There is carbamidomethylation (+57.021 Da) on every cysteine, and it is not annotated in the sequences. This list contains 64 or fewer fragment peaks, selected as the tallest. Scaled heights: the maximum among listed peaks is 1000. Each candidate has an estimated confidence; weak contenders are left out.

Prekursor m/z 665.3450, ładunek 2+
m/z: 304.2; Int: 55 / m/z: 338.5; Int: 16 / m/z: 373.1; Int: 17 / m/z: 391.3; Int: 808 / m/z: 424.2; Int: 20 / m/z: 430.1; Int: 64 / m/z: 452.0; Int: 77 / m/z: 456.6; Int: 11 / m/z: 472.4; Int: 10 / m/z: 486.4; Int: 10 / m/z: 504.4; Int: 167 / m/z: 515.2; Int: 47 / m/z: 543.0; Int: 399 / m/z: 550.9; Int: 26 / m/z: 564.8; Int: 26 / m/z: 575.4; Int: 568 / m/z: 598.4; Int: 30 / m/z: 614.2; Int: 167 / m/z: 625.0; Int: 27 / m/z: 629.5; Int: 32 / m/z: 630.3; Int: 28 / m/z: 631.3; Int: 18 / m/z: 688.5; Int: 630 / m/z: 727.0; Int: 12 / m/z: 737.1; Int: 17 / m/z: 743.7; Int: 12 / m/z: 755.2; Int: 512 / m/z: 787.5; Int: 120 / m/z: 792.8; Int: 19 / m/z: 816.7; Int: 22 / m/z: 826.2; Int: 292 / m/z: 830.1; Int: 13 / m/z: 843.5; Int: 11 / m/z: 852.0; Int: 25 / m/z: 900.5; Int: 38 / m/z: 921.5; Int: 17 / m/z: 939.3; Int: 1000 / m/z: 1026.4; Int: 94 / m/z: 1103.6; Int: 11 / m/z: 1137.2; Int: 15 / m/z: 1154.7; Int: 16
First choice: (pyro)-QTGCLVIAISER
Conf.: 0.99
Modified residues: cyclisation to pyroglutamate on the N-terminus
Chemical formula: C56H96N16O19S
Error: -0.3 ppm
Intensity explained: 90%
Backbone bonds with an ion: 7 of 11
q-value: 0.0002
Species: Bacillus subtilis
Measured neutral mass: 1328.675 Da
Stretches of unproven order: Q1-C4, E11-R12
Peak identities: y2+ 304.2, y3+ 391.3, y4+ 504.4, y5+ 575.4, y6+ 688.5, y7+ 787.5, y8+ 900.5, b4+ 430.1, b5+ 543.0, b7+ 755.2, b8+ 826.2, b9+ 939.3, b10+ 1026.4, a5+ 515.2, a6+ 614.2

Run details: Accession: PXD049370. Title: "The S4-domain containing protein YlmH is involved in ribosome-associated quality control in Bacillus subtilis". Sample organism: Bacillus subtilis subsp. subtilis str. 168. Sample details: strain: 168; material: cells; medium: LB; extract: anti-FLAG affinity pull-down, in-gel tryptic digest. Proteins were subjected to digestion with trypsin. Spectrometer: Q Exactive Plus. Low-resolution MS/MS; allow 0.5 m/z on fragment masses.